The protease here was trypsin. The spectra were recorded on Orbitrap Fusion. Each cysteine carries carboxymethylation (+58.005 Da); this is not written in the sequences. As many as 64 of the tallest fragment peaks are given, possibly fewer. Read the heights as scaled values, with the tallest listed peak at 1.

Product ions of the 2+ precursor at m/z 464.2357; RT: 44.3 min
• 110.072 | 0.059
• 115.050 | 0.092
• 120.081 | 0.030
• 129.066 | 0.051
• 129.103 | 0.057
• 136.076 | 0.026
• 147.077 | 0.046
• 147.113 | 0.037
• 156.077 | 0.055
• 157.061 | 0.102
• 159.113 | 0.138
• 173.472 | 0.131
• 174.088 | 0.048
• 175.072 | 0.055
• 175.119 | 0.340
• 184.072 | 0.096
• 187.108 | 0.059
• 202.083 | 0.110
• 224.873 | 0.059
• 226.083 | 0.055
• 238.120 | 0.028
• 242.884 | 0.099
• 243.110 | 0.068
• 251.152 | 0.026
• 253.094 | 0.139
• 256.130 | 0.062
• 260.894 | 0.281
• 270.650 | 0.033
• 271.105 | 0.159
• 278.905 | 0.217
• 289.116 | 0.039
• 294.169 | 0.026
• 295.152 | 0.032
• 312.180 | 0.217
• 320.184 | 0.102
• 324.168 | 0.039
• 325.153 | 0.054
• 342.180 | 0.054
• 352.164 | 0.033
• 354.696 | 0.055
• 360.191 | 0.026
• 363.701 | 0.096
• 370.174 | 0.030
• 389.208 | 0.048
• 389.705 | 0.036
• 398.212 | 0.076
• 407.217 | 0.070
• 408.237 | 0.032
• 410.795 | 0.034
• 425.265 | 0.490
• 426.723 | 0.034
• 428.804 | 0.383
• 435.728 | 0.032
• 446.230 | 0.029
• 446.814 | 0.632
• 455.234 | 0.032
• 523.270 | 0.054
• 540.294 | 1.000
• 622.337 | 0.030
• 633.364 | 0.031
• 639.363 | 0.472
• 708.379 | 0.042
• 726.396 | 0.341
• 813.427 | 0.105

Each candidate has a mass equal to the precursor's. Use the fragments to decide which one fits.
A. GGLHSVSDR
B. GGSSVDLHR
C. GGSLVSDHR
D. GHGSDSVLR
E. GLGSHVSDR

Final answer: B, GGSSVDLHR. Counting the matched b and y ions gives 5 for A, 15 for B, 9 for C, 3 for D and 2 for E.

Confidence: 99%
Assigned peaks: 540.294 (y4); 425.265 (y3); 639.363 (y5); 726.396 (y6); 175.119 (y1); 312.180 (y2); 271.105 (b4-18); 159.113 (SV-28 internal); 202.083 (b3); 813.427 (y7); 157.061 (SS-18 internal); 320.184 (y5^2); 184.072 (b3-18); 363.701 (y6^2); 115.050 (b2); 398.212 (y7-18^2); 407.217 (y7^2); 110.072 (imm H); 187.108 (SV internal); 175.072 (SS internal); 354.696 (y6-18^2); 523.270 (y4-17); 174.088 (a3); 147.077 (SS-28 internal); 708.379 (y6-18); 289.116 (b4); 426.723 (y8-18^2); 270.650 (y4^2); 455.234 (precursor-18^2); 408.237 (y3-17); 435.728 (y8^2); 295.152 (y2-17); 370.174 (b5-18); 622.337 (y5-17); 294.169 (y2-18); 251.152 (LH internal)